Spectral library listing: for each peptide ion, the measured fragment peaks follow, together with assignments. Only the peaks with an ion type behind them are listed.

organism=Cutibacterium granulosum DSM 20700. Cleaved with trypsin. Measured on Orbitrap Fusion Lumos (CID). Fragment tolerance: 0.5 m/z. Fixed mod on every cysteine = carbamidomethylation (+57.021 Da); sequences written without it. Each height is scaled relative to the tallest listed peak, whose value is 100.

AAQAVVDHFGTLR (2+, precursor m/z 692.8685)
271.2 20 b3
342.2 35 b4
413.2 8 a5
424.3 7 b5-NH3
441.3 28 b5
446.3 18 y4
540.4 9 b6
558.0 17 y10(2+)
593.4 21 y5
594.4 8 y5 isotope
622.1 17 y11(2+)
627.4 16 a7
730.4 46 y6
731.5 11 y6 isotope
792.5 10 b8
845.5 57 y7
846.5 20 y7 isotope
939.6 9 b9
944.6 100 y8
945.6 35 y8 isotope
1043.7 29 y9
1044.7 13 y9 isotope
1114.7 17 y10
1115.7 9 y10 isotope
Confidence in the match: almost certain